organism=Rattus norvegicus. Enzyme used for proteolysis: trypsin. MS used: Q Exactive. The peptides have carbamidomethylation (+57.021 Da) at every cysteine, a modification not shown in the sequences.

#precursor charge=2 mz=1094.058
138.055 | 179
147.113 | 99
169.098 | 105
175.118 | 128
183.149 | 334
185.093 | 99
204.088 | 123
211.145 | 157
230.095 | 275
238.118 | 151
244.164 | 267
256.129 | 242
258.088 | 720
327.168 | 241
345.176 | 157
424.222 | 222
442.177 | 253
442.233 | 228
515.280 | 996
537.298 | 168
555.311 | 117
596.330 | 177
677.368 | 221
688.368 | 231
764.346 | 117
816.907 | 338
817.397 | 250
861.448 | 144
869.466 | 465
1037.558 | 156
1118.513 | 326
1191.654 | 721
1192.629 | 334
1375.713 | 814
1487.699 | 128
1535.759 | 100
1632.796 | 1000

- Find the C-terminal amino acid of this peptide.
  Lysine, symbol K.

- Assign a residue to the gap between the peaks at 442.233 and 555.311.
  Subtraction gives 113.078, which matches the residue mass of leucine or isoleucine (L/I) (113.084).

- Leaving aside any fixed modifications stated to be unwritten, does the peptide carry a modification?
  Modifications to report: none.

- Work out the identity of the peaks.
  [(147.113, "y1 +K"), (244.164, "y2 +P"), (515.280, "y5 +PSS"), (869.466, "y9"), (1037.558, "y11 +PA"), (1191.654, "y13 +PG"), (596.330, "y13++"), (1375.713, "y15 +PS"), (688.368, "y15++"), (1535.759, "y16 +C"), (1632.796, "y17 +P"), (816.907, "y17++"), (345.176, "b4"), (442.233, "b5 +P"), (555.311, "b6 +I"), (169.098, "b2-H2O"), (256.129, "b3-H2O"), (327.168, "b4-H2O"), (424.222, "b5-H2O"), (537.298, "b6-H2O"), (183.149, "PI-CO internal"), (185.093, "PS internal"), (211.145, "PI internal"), (230.095, "PC-CO internal"), (258.088, "PC internal"), (442.177, "PCPS internal")]

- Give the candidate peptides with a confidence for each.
    VSSAPIPCPSPGPAPSAVPSSPK: very strong

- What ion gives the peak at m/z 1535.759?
  That peak, m/z 1535.759, is y16: the last 16 residues (CPSPGPAPSAVPSSPK), charge 1+.

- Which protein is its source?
  BAG family molecular chaperone regulator 3 (Bag3, A6IA08), residues 368 to 390.